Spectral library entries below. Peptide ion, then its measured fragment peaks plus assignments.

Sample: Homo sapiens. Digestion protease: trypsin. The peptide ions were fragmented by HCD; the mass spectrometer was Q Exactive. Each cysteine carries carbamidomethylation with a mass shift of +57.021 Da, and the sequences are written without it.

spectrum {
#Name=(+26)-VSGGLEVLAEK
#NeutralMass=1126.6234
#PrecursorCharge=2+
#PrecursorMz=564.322
mass         height       annotation
======================================
120.082      459
128.108      647
129.103      293          y1-H2O
130.087      205          y1-NH3
136.076      230
141.102      106
143.082      83
143.118      64
147.113      309          y1
157.134      104
163.113      66
169.098      168
171.077      116
171.113      81
175.120      318
181.098      103
185.129      1000         a2
185.166      75
195.114      77           b2-H2O
201.124      86
213.124      404          b2
213.161      71
215.140      112
219.150      96
223.181      66
227.140      84
228.099      93
235.108      128
241.192      755
251.177      67
252.136      81           b3-H2O
255.113      84
258.145      141          y2-H2O
268.166      113
269.187      295
270.147      122          b3
276.156      149          y2
313.188      74
327.168      284          b4
347.194      303          y3
357.177      101          GGLE internal
379.214      139
412.258      64           a5
440.251      91           b5
456.248      91
460.279      241          y4
470.227      98
490.265      157
551.289      67           b6-H2O
559.346      180          y5
569.293      251          b6
589.336      168
636.355      67
660.371      198
668.365      121          b7
688.390      235          y6
757.422      886
765.404      106
801.472      115          y7
814.445      163
858.474      703
880.413      125
915.517      550          y9
1002.550     95           y10
}
Probability: 0.90

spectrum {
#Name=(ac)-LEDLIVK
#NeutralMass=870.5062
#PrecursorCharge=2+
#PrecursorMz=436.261
mass         height       annotation
======================================
120.081      133
128.108      677          a1
129.103      258          y1-H2O
130.087      273          y1-NH3
136.076      25
147.113      398          y1
158.093      20
159.077      28
162.092      51
163.112      68
175.120      114
183.114      19
183.150      1000
185.166      25
197.130      24
199.146      24
199.182      51
201.125      81
204.136      18
211.145      238
215.140      115
225.198      51
227.178      22
229.119      106
229.155      19           y2-NH3
239.140      24
241.156      28
243.136      31
245.079      115
246.182      237          y2
251.150      49
257.150      95           a2
260.198      96
267.136      19           b2-H2O
269.150      45
272.163      25
285.146      55           b2
308.163      21
311.198      19
317.220      110
326.173      21
340.190      95
342.205      105          DLI internal
358.162      198          EDL internal
359.268      29           y3
365.187      19
383.195      90
400.173      406          b3
400.255      57
401.207      60
418.268      179
443.250      27
471.247      61           EDLI internal
472.352      58           y4
485.263      21           a4
486.294      20
513.258      80           b4
531.352      141
532.339      52
587.378      104          y5
642.387      98
645.410      80
660.396      273
716.422      132          y6
}
Probability: 0.90